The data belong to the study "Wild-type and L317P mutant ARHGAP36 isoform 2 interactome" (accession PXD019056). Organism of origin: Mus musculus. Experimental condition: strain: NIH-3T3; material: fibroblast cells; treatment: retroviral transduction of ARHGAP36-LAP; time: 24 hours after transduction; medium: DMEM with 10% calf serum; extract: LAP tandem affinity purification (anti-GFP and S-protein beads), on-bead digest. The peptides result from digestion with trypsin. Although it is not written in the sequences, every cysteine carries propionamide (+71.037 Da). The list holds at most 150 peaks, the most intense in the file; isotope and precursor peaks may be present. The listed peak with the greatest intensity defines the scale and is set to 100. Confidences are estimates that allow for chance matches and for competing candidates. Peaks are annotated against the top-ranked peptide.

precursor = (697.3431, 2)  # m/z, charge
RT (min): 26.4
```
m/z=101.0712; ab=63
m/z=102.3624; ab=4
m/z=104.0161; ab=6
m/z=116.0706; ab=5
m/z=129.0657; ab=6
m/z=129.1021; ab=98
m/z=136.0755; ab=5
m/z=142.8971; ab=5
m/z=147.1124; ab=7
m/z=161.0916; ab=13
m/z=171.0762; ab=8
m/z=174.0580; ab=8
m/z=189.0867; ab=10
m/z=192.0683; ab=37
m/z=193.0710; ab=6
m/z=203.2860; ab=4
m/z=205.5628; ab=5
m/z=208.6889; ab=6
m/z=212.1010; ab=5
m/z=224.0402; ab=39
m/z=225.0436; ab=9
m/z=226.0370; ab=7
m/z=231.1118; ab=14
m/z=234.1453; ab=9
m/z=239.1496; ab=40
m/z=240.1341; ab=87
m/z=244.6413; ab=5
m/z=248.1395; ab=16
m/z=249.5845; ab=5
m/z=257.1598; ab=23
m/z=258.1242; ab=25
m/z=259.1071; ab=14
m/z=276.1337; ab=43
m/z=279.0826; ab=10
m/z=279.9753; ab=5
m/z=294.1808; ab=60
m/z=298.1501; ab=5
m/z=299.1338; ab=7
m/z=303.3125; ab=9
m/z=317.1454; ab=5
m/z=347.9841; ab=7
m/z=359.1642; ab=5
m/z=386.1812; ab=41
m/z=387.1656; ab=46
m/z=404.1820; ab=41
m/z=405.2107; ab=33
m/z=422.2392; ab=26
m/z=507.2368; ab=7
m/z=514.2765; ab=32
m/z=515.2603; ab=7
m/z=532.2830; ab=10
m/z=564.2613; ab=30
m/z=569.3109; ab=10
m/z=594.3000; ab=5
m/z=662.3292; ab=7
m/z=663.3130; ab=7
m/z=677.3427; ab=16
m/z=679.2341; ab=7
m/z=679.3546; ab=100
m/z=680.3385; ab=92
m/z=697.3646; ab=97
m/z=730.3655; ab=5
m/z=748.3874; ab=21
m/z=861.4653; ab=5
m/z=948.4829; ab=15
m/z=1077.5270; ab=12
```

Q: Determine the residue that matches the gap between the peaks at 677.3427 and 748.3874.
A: It works out to 71.0447, which fits alanine (A) (residue mass 71.0371).

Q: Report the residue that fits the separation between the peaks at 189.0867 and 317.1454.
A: The gap amounts to 128.0587; the matching residue is glutamine (Q) at residue mass 128.0586.

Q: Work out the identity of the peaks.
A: [(147.1124, "y1"), (234.1453, "y2"), (507.2368, "y5"), (564.2613, "y6"), (677.3427, "y7"), (748.3874, "y8"), (861.4653, "y9"), (948.4829, "y10"), (1077.5270, "y11"), (189.0867, "b2"), (317.1454, "b3"), (129.1021, "y1-H2O"), (730.3655, "y8-H2O"), (422.2392, "y9-H2O^2"), (594.3000, "y12-H2O^2"), (171.0762, "b2-H2O"), (299.1338, "b3-H2O"), (161.0916, "a2"), (101.0712, "immonium Q")]

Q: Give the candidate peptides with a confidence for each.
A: STQESLAIGGTDSK
Confidence: high
Also possible: nothing close

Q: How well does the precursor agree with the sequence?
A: Computed m/z 697.3439, giving -1.2 ppm error.